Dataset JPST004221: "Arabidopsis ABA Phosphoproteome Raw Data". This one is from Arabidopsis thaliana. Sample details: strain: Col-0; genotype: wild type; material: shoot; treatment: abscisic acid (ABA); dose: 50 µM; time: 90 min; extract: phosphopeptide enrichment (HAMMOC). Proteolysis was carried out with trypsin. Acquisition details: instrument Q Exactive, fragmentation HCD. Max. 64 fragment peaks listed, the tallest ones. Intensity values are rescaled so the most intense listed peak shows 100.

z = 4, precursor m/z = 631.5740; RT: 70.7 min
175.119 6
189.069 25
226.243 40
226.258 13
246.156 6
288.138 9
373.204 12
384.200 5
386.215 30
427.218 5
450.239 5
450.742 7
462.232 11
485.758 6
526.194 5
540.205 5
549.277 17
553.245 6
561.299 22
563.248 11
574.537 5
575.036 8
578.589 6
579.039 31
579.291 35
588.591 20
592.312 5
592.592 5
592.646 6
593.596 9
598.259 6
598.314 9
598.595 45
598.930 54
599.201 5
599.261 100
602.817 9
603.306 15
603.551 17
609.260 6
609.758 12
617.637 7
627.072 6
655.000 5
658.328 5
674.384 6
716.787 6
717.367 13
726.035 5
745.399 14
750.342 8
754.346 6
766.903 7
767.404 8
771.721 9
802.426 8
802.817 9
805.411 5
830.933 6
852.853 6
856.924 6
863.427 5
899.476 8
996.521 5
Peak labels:
y(1): 175.119
y(2): 246.156
y(4): 462.232
y(5): 561.299
y(21)^4+: 579.039
y(21)^4+ iso1: 579.291
y(11)^2+: 602.817
y(22)^4+: 603.306
precursor-18^4+: 627.072
b(18)^3+: 655.000
y(12)-17^2+: 658.328
y(6): 674.384
y(13)^2+: 717.367
y(20)^3+: 726.035
b(7): 750.342
y(14)^2+: 766.903
y(14)^2+ iso1: 767.404
y(21)^3+: 771.721
y(15)^2+: 830.933
b(16)^2+: 856.924
b(8): 863.427
y(9): 996.521
Match: IPHSEDAIQVTQHAANHLVSEAR (almost certain)
Mods: none | Calculated monoisotopic mass: 2522.2626 Da | Error: +1.7 ppm | Share of listed intensity explained: 28% | Bonds covered: 15 of 22 | Observed mass: 2522.267 Da